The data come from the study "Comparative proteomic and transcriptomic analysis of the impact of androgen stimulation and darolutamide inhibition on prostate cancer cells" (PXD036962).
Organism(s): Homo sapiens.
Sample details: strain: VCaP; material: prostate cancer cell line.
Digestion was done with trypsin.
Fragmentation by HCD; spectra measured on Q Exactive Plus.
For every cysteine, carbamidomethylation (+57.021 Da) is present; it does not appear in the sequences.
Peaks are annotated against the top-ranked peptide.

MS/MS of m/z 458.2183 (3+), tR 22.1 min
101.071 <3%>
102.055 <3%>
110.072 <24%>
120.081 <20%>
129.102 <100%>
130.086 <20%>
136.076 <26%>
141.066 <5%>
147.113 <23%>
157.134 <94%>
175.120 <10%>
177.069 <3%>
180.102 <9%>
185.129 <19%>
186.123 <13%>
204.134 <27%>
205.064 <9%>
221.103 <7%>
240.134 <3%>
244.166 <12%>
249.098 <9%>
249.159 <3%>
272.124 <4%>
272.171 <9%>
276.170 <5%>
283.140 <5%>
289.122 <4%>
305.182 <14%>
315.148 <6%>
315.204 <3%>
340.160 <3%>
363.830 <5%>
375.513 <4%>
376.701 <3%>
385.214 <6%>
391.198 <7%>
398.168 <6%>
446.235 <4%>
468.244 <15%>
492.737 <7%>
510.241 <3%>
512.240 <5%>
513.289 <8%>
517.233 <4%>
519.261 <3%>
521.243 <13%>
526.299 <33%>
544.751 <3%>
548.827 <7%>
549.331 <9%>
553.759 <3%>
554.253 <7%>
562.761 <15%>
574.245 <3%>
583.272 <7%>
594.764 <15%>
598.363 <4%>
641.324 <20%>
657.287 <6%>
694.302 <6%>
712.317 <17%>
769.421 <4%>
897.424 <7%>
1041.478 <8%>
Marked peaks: 147.113: y1; 204.134: y2; 305.182: y3; 468.244: y4; 583.272: y5; 712.317: y6; 897.424: y8; 492.737: y9++; 1041.478: y10; 521.243: y10++; 594.764: y11++; 185.129: b2; 129.102: y1-H2O; 130.086: y1-NH3; 186.123: y2-H2O; 694.302: y6-H2O; 512.240: y10-H2O++; 562.761: y11-CH4SO++; 157.134: a2; 177.069: int. M(ox)G-CO; 205.064: int. M(ox)G; 102.055: imm(E); 136.076: imm(Y)
Sequence: AIM(ox)GSGKEDYTGK - almost certain, 99%
Molecular formula: C57H93N15O22S
Theoretical neutral mass: 1371.6340 Da
Mass error: -0.7 ppm
Backbone bonds with an ion: 10 of 12
Source protein: Spermine synthase (SMS, P52788)
Residues: 180-192
Organism: Homo sapiens
Neutral mass: 1371.633 Da
Order not shown by the fragments: A1-I2, G6-K7
Likely co-fragmented peptide: FKDPNAPK, 2+, precursor 458.75. Ions: 244.166: y2; 276.170: b2; 315.204: y3; 391.198: b3; 526.299: y5; 641.324: y6; 769.421: y7